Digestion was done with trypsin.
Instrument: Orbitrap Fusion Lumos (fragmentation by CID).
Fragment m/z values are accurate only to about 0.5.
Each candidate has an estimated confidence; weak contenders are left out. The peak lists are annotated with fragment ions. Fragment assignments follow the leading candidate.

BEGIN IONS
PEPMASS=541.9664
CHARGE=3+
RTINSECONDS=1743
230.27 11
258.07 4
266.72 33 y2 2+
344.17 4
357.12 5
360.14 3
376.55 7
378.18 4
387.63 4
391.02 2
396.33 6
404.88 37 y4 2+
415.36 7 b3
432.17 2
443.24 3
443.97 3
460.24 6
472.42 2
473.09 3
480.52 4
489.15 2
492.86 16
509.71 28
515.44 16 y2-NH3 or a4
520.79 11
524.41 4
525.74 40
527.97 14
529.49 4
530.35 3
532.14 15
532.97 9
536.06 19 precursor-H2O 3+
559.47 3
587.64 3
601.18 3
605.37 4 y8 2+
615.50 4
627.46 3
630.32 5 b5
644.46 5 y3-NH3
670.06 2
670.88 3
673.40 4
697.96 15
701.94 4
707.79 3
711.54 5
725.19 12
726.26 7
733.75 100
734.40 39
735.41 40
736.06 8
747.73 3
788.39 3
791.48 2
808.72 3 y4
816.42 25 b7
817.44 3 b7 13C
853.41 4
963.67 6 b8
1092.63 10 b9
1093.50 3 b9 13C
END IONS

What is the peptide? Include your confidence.
[TMT6plex]-GGAQSGEFEK[TMT6plex]R (very strong, 98%)

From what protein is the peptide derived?
Adenomatous polyposis coli protein (APC, P25054), residues 1677 to 1687.

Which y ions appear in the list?
y2, y4 and y8.